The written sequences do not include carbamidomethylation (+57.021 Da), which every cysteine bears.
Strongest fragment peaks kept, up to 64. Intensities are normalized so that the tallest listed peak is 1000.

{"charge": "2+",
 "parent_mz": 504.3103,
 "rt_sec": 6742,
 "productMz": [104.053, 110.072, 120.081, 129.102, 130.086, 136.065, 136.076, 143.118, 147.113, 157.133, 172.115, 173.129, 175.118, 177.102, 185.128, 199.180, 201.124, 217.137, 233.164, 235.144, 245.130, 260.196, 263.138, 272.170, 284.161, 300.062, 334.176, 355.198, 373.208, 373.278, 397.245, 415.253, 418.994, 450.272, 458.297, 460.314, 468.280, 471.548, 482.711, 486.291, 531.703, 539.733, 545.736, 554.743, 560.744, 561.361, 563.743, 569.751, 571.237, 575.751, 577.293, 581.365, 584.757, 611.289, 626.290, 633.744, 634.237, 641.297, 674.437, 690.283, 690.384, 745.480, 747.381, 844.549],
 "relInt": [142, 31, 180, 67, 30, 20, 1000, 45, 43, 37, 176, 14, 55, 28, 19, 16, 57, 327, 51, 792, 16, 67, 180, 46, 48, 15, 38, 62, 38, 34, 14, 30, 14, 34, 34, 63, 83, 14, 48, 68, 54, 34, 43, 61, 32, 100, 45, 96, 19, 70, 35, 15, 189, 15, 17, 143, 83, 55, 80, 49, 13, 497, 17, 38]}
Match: YVALTSLLK
Estimated probability: 0.99
Competing matches: none close
Modifications: none; Error: -0.2 ppm; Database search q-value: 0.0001; Source protein: AP-1 complex subunit gamma-1 (AP1G1, O43747); Protein positions: 326-334; Taxon: Homo sapiens; Neutral mass: 1006.606 Da
Fragment annotation:
  147.113 y1
  260.196 y2
  373.278 y3
  460.314 y4
  561.361 y5
  674.437 y6
  745.480 y7
  844.549 y8
  263.138 b2
  334.176 b3
  129.102 y1-H2O
  130.086 y1-NH3
  245.130 b2-H2O
  235.144 a2
  157.133 int AL-CO
  173.129 int SL-CO
  185.128 int AL
  201.124 int SL
  373.208 int ALTS
  415.253 int LTSL
  136.076 imm(Y)

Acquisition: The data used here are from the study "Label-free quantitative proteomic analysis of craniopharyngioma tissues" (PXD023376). The specimen is from Homo sapiens. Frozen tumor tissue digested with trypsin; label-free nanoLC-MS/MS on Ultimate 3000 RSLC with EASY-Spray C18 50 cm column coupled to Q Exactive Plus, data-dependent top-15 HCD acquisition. Sample details: material: tumor tissue; clinical group: papillary craniopharyngioma. Enzyme used for proteolysis: trypsin. Acquired on Q Exactive Plus with HCD.